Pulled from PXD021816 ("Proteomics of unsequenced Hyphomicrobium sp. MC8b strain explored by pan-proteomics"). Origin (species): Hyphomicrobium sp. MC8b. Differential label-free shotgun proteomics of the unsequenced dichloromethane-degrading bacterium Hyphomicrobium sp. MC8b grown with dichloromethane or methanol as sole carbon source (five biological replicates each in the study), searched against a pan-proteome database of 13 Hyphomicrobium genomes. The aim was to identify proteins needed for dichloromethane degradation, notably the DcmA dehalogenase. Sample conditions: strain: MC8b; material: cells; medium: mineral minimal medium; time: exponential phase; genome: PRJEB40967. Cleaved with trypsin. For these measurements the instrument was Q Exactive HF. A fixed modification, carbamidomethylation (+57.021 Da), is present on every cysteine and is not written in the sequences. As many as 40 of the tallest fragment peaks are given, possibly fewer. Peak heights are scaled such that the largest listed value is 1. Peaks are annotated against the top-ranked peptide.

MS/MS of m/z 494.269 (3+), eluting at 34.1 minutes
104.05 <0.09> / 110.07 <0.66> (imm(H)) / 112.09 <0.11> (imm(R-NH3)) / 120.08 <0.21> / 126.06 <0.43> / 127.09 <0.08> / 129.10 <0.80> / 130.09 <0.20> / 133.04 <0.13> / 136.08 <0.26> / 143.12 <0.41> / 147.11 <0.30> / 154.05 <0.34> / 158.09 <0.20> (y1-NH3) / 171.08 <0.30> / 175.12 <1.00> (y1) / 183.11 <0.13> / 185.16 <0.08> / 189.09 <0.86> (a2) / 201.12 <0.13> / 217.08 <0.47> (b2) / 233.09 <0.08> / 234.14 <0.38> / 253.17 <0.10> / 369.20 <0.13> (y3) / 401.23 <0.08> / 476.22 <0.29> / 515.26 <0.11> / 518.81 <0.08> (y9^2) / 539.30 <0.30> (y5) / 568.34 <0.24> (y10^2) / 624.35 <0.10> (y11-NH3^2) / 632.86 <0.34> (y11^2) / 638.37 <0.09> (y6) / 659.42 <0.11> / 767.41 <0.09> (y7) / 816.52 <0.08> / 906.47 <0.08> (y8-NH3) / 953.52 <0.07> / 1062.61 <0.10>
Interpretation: SEEVLREVGLGHR
Reliability: firm, 99%
Modified residues: none
Molecular formula: C62H105N21O21
Calculated monoisotopic mass: 1479.7794 Da
Explained intensity: 47%
Bond coverage: 8 of 12
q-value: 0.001
Residues whose order the peaks leave open: S1-E2, L5-R6, G9-L10, G11-H12